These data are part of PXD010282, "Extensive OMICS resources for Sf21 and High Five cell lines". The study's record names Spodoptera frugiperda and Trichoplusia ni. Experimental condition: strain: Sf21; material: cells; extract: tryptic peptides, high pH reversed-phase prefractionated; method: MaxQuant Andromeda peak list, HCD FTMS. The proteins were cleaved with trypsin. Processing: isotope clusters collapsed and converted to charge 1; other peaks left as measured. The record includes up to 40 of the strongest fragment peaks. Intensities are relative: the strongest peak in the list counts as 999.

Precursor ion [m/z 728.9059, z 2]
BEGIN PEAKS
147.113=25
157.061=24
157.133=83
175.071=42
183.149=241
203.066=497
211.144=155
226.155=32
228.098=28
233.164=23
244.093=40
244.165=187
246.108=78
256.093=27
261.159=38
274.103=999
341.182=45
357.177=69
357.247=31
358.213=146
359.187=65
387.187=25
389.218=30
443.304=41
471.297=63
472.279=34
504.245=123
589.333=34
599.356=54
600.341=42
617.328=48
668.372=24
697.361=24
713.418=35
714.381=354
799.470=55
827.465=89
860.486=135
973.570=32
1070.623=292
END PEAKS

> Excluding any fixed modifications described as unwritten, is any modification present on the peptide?
The answer is no.

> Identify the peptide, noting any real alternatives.
SDAIPIFLQDIPK 0.99

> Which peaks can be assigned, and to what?
274.103 (b3); 203.066 (b2); 714.381 (PIFLQD internal); 1070.623 (y9); 183.149 (IP-CO internal); 244.165 (y2); 211.144 (IP internal); 358.213 (PIF internal); 860.486 (y7); 504.245 (FLQD internal); 246.108 (a3); 357.177 (LQD internal); 471.297 (IPIF internal); 599.356 (PIFLQ internal); 175.071 (a2); 244.093 (QD internal); 261.159 (IF internal); 713.418 (y6); 472.279 (y4); 226.155 (y2-H2O); 973.570 (y8); 357.247 (y3); 389.218 (FLQ internal); 256.093 (b3-H2O); 387.187 (b4); 147.113 (y1); 233.164 (IF-CO internal)